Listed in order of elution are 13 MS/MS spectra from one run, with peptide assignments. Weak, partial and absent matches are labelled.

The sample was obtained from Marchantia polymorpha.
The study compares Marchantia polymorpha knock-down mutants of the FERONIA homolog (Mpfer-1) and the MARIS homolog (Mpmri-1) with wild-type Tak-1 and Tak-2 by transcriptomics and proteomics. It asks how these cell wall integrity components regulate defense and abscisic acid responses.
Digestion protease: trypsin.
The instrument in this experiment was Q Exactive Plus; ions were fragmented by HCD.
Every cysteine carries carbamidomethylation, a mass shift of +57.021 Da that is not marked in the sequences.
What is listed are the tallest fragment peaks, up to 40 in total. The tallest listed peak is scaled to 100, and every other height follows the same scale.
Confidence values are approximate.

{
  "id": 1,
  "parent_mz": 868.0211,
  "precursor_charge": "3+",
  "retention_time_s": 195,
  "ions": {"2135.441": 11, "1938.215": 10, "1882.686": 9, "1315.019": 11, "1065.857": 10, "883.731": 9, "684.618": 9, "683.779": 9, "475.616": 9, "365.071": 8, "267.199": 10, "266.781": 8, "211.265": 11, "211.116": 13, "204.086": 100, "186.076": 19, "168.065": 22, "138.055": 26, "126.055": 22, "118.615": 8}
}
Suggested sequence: no reliable match

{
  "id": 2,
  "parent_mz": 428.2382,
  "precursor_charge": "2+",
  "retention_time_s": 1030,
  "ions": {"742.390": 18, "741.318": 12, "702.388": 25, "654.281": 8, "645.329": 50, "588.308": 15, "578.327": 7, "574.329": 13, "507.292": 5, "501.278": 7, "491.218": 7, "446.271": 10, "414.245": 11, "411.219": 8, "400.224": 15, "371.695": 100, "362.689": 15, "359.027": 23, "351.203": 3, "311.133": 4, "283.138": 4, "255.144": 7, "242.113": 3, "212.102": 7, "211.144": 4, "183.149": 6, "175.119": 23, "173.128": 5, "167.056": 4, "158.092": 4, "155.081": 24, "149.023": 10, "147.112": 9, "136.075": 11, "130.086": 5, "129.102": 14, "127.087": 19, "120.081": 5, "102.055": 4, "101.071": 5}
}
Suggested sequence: IPGSSPAAR, probability 99%
Interpreted peaks: internal PG-CO at 127.087 | internal PG at 155.081 | y1-NH3 at 158.092 | y1 at 175.119 | a2 at 183.149 | b2 at 211.144 | internal PGS at 242.113 | y8-H2O²⁺ at 362.689 | y8²⁺ at 371.695 | y4 at 414.245 | y5 at 501.278 | y6 at 588.308 | y7 at 645.329

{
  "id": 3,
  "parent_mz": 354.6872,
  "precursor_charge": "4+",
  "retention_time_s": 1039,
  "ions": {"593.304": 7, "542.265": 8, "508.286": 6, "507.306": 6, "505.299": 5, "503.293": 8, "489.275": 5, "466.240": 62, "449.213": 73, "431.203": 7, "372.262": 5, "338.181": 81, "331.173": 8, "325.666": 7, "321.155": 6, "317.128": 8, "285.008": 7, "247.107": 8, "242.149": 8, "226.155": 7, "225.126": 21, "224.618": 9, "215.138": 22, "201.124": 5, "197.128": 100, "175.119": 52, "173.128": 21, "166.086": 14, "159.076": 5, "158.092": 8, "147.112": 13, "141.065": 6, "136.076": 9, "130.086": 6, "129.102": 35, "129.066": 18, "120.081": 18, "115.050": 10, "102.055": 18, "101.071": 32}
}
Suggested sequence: NSSRPAQWRASR, probability 40%
Interpreted peaks: Q immonium at 101.071 | y1-NH3 at 158.092 | y1 at 175.119 | y5²⁺ at 338.181 | b5 at 542.265

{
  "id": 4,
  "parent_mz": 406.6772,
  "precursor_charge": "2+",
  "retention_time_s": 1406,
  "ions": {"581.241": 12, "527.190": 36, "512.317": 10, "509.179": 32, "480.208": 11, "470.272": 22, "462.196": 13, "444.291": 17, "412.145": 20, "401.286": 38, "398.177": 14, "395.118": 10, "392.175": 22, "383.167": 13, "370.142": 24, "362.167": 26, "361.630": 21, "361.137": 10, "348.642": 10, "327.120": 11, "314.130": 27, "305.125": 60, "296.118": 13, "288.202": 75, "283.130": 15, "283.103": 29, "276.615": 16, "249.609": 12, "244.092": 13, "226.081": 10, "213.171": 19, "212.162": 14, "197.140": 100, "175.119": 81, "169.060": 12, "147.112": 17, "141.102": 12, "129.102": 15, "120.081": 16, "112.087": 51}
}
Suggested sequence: no peptide assigned

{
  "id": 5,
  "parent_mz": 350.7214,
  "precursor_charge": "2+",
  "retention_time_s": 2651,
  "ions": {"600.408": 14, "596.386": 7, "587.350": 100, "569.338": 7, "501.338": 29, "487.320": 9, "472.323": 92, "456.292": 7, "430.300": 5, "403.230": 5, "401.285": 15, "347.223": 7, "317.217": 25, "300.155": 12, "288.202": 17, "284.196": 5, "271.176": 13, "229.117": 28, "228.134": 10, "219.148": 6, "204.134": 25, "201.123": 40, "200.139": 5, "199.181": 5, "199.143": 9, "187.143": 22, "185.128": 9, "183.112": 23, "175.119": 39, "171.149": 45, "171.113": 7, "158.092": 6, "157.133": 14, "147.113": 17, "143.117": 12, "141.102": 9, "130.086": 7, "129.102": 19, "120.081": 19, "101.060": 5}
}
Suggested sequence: unidentified

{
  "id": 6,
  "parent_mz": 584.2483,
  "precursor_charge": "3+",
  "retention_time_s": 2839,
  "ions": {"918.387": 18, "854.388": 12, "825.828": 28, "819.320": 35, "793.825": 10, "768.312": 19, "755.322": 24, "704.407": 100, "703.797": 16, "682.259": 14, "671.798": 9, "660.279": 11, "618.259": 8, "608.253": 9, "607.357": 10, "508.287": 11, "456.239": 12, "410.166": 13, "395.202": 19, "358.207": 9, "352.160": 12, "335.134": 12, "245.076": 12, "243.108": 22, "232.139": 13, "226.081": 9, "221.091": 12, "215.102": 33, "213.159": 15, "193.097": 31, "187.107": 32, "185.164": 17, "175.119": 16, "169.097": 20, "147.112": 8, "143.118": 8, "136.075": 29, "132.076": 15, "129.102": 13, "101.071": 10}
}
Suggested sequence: none found
Seems to contain ions of: GYNQPVIYGR/2 at m/z 583.80, with y1 at 175.119 | b2 at 221.091 | y2 at 232.139 | b3 at 335.134 | y3 at 395.202 | y4 at 508.287 | y5 at 607.357 | y6 at 704.407

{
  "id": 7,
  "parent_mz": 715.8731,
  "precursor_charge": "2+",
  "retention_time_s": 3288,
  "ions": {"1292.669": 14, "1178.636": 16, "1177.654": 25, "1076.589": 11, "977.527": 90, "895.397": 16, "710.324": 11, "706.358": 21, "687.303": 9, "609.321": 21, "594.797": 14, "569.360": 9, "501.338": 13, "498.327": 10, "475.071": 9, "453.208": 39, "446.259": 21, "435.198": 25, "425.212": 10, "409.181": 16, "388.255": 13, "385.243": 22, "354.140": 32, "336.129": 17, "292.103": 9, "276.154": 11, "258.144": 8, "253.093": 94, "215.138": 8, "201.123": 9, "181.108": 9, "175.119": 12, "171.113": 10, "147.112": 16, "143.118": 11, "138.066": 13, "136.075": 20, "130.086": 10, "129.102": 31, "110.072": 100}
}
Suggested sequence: HDTVPATVYGLEK isolated at M+1, probability 90%
Interpreted peaks: H immonium at 110.072 | y1-H2O at 129.102 | y1-NH3 at 130.086 | Y immonium at 136.075 | internal GL-CO at 143.118 | y1 at 147.112 | internal GL at 171.113 | internal TV at 201.123 | b2 at 253.093 | y2-H2O at 258.144 | y2 at 276.154 | b3-H2O at 336.129 | b3 at 354.140 | a4 at 425.212 | b4-H2O at 435.198 | y4 at 446.259 | b4 at 453.208 | y5 at 609.321 | precursor-H2O²⁺ at 706.358 | y9 at 977.527 | y10 at 1076.589 | y12 at 1292.669

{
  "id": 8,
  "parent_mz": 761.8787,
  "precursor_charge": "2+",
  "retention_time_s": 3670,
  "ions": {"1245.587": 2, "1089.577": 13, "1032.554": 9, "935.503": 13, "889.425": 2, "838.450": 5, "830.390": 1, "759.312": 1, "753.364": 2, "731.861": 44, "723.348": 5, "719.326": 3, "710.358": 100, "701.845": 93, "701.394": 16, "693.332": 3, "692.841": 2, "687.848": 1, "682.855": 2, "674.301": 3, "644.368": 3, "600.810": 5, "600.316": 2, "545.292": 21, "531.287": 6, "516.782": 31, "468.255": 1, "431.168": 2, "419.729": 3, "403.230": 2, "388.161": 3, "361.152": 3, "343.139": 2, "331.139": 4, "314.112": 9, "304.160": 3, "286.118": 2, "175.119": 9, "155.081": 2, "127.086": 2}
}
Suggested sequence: no reliable match

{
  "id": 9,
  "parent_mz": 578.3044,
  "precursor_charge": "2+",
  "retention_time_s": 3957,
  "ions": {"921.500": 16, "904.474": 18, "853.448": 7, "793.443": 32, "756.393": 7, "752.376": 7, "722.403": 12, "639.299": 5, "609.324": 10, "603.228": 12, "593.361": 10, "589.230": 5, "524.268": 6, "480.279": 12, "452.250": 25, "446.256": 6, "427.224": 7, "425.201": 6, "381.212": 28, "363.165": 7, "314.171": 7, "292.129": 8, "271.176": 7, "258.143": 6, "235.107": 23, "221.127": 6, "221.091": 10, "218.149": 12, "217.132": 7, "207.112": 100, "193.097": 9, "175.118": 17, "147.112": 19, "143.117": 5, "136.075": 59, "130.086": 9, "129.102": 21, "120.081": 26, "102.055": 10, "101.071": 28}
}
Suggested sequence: SFQELFKEK, probability 75%
Interpreted peaks: Q immonium at 101.071 | E immonium at 102.055 | F immonium at 120.081 | y1-H2O at 129.102 | y1-NH3 at 130.086 | y1 at 147.112 | a2 at 207.112 | b2 at 235.107 | y2-H2O at 258.143 | b3 at 363.165 | y7-H2O²⁺ at 452.250 | y6 at 793.443 | y7-NH3 at 904.474 | y7 at 921.500
Looks chimeric with: KDDDREDDSEYSPFYGIEK/4 at m/z 577.75, with y4 at 446.256 | y5 at 609.324 | y6 at 756.393 | y7 at 853.448

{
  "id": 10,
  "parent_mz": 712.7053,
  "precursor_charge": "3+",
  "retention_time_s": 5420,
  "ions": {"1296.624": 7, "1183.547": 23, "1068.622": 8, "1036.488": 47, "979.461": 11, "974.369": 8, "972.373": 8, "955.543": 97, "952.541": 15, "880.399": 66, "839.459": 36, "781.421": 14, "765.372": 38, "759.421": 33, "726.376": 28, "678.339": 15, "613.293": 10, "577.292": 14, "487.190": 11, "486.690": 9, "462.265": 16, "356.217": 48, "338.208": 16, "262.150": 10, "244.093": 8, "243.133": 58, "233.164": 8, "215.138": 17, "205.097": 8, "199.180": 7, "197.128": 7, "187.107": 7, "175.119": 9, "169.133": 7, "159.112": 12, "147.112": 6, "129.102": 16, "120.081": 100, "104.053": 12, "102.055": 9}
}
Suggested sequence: no peptide assigned

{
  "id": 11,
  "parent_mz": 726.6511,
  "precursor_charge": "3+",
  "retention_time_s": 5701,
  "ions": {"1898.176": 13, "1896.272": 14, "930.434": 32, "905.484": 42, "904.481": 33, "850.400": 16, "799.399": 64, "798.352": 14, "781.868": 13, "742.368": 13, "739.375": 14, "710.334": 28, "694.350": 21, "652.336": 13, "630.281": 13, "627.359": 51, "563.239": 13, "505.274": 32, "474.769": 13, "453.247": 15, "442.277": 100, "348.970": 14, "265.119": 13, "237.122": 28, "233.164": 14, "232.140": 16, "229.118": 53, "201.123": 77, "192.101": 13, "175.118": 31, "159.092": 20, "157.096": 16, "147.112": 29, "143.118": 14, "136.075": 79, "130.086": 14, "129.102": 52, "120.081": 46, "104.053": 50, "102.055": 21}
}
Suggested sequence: none found

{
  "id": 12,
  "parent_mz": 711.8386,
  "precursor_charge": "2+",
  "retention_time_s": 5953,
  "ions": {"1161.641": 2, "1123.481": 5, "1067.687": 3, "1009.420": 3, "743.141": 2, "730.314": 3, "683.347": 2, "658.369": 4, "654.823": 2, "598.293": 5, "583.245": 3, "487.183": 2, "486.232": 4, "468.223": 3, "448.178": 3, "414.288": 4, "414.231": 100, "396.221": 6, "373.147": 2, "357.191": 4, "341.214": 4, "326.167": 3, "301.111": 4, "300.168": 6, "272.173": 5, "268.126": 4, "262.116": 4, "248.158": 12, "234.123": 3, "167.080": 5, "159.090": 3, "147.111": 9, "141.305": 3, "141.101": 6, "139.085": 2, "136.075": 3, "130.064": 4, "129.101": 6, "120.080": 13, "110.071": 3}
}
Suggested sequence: no confident match

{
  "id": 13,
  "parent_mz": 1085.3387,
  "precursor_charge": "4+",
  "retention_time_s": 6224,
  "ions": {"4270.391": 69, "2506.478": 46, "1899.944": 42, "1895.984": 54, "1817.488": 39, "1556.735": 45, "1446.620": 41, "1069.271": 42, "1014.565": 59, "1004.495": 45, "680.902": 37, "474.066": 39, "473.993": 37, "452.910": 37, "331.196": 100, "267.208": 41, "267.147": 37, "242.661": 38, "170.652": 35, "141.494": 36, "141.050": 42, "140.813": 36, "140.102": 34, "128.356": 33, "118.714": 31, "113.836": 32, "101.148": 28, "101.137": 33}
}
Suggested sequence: no confident match